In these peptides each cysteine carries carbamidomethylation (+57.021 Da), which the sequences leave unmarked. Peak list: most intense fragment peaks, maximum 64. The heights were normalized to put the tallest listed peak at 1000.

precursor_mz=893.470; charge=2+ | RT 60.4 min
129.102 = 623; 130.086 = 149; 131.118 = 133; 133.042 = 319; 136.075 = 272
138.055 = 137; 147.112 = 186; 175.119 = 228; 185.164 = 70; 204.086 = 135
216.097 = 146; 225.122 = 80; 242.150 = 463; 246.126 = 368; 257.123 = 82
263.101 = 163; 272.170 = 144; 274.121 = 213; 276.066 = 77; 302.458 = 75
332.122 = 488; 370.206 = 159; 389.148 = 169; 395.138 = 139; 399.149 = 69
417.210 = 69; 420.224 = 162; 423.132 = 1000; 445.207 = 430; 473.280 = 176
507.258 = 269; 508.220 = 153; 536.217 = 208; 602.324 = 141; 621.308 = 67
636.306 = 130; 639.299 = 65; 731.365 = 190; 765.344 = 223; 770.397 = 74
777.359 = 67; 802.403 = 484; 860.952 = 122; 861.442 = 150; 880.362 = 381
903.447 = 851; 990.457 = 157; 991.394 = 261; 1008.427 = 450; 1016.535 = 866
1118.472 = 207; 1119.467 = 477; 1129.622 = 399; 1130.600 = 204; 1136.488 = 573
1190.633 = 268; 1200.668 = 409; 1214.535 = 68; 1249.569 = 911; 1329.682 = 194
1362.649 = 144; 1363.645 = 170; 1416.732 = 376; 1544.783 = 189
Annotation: y1+ +R 175.119; y4+ +GQL 473.280; y5+ +E 602.324; y6+ +E 731.365; y7+ +A 802.403; y8+ +T 903.447; y9+ +L 1016.535; y10+ +I 1129.622; y11+ +A 1200.668; y12+ +E 1329.682; y13+ +S 1416.732; y14+ +Q 1544.783; b2+ +LQ 242.150; b3+ +Q 370.206; b7+ 770.397; b2-NH3+ 225.122; b6-H2O+ 639.299
Proposed peptides:
- LQQSEAILTAEEGQLR (almost certain)
Modifications: none | Formula: C75H128N22O28 | Monoisotopic mass: 1784.9268 Da | Matched intensity: 32% | Cleavages seen: 12 of 15 | Protein match: Mitotic spindle assembly checkpoint protein MAD1 (A0A7M7Q9J7) | Residues: 364-379 | Taxon: Nasonia vitripennis | Observed mass: 1784.925 Da | Order not fixed by the main ion series: L1-Q2, G13-L15
Further peaks fit a co-eluting peptide: FDCILQQDEESCLK [z=2] - y1+ 147.112; b2+ 263.101; y3+ 420.224; b3+ 423.132; y4+ 507.258; b4+ 536.217; y6+ 765.344; b6+ 777.359; y8+ 1008.427; y9+ 1136.488; y10+ 1249.569; y11+ 1362.649

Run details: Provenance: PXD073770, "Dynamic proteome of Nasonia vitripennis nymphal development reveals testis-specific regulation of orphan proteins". The origin of the sample is Nasonia vitripennis. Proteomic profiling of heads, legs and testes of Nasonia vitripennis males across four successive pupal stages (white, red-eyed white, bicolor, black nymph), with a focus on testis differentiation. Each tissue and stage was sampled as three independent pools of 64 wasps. Protease for the digest: trypsin. Source instrument: Q Exactive HF.